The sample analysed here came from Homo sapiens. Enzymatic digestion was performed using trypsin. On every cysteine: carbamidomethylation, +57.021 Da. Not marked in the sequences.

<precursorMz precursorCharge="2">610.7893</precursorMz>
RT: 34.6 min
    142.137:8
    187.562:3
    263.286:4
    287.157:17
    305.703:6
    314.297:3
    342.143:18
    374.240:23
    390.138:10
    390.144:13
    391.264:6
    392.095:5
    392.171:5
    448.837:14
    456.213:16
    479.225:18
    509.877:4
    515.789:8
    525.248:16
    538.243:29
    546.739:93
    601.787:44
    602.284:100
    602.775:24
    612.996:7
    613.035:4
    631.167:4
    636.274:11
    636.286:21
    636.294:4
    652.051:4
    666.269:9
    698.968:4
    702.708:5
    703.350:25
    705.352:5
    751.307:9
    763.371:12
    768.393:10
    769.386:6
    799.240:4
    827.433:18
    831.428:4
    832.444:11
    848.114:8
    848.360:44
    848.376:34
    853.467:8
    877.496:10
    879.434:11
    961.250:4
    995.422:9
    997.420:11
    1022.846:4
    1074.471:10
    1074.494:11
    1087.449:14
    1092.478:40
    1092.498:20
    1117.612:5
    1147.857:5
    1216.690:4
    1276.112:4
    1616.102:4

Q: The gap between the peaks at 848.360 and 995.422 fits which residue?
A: The match is phenylalanine (F): gap 147.062, residue mass 147.068.

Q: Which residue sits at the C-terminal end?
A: K, lysine.

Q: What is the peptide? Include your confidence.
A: KPFPDFVY(ph)K
Probability correct: 99%
Lower-ranked matches: none

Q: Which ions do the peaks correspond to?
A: 390.144 -> y2, 636.274 -> y4, 751.307 -> y5, 848.360 -> y6, 995.422 -> y7, 1092.478 -> y8, 546.739 -> y8(2+), 831.428 -> b7, 1074.471 -> b8, 601.787 -> prec-H2O(2+), 602.284 -> prec-NH3(2+)

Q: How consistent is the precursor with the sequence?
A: The m/z should be 610.7912 in theory, so the error is -3.1 ppm.